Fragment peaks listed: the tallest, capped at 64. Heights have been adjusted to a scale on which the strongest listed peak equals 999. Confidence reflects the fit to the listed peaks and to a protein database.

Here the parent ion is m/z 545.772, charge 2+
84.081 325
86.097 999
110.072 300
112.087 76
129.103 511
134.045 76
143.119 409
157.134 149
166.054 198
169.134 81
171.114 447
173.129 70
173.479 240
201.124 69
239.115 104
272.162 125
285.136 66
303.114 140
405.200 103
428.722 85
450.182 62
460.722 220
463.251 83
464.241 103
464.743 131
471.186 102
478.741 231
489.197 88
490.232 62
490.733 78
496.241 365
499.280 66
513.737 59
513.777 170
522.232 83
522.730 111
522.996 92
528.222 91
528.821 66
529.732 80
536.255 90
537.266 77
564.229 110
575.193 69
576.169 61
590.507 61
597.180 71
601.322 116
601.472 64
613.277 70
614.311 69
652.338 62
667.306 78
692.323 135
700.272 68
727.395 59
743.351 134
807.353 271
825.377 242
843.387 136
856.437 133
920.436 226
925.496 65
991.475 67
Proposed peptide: VALDKNFHM(ox)
Confidence in the match: firm
Modified residues: oxidation on M9
Molecular formula: C48H75N13O14S
Bonds covered: 8 of 8
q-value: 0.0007
Stretches of unproven order: none
Ions assigned:
imm K-17	84.081
imm L/I	86.097
imm H	110.072
a2	143.119
y1	166.054
b2	171.114
y2-64	239.115
int FH	285.136
y2	303.114
y7-64(2+)	428.722
y3	450.182
y7(2+)	460.722
b8(2+)	463.251
y8-64(2+)	464.241
y8(2+)	496.241
prec-64(2+)	513.777
prec-17(2+)	537.266
y4	564.229
y5	692.323
y6-64	743.351
y6	807.353
y7-64	856.437
y7	920.436
b8	925.496
y8	991.475

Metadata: Species of origin: Homo sapiens. The peptides were not produced by a protease digestion step. Precursors were fragmented using HCD; instrument: Orbitrap Fusion.